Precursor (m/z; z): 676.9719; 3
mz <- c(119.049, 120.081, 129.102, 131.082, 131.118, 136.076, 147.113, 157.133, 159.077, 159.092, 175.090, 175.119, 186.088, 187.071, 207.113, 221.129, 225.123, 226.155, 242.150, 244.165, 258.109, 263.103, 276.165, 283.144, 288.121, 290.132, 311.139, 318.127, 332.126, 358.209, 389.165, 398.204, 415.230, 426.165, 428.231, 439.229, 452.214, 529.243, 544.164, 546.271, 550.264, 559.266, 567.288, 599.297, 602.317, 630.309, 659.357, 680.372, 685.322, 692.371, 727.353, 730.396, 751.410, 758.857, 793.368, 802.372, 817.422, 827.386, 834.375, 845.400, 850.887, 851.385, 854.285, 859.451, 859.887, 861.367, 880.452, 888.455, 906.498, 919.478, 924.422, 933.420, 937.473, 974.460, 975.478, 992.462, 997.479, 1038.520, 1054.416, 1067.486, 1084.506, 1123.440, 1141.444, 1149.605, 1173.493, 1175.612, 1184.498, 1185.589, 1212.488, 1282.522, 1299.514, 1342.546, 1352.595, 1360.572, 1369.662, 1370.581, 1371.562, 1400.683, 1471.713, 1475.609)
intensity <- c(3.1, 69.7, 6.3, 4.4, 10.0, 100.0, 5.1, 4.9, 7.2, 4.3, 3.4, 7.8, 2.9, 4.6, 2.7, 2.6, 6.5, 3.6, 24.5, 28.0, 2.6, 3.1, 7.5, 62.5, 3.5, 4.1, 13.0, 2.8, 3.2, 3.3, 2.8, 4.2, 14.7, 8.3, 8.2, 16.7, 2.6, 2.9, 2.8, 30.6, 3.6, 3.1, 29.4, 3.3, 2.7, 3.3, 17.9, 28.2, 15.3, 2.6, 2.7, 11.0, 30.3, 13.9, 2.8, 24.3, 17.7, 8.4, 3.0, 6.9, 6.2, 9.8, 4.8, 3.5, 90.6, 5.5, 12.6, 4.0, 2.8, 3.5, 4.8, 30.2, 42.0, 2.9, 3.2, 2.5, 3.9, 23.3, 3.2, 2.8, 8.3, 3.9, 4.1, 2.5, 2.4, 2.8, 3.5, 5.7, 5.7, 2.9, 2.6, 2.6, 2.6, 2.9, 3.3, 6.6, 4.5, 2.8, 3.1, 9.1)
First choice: YFDSFGDLSSASAIMGNPK, carrying a sodium ion in place of a proton (+21.982 Da) at an undetermined site - 90%
Measured neutral mass: 2027.894 Da
Labelled peaks: {"136.08": "Y immonium", "859.89": "y17++", "120.08": "F immonium", "283.14": "a2", "546.27": "y5", "933.42": "y18++", "244.17": "y2", "802.37": "y16++", "659.36": "y6", "817.42": "y8", "685.32": "y14++", "415.23": "y4", "758.86": "y15++", "311.14": "b2", "730.40": "y7", "851.39": "y17-H2O++ isotope", "426.17": "b3", "159.08": "internal SA", "129.10": "y1-H2O", "850.89": "y17-H2O++", "1212.49": "b11", "147.11": "y1", "924.42": "y18-H2O++", "131.08": "internal SA-CO", "398.20": "y4-NH3", "1141.44": "b10", "888.46": "y9", "1123.44": "b10-H2O", "226.16": "y2-H2O", "358.21": "y3", "1054.42": "b9", "263.10": "internal FD", "529.24": "y5-NH3", "793.37": "y16-H2O++", "1175.61": "y12", "1299.51": "b12"}

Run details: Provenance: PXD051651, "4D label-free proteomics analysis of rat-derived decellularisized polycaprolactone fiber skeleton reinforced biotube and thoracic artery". Biological source: Rattus norvegicus. Experimental condition: material: decellularized polycaprolactone fiber reinforced biotube. Digestion protease: trypsin. Fragmentation was carried out by HCD, with Orbitrap Fusion as the instrument.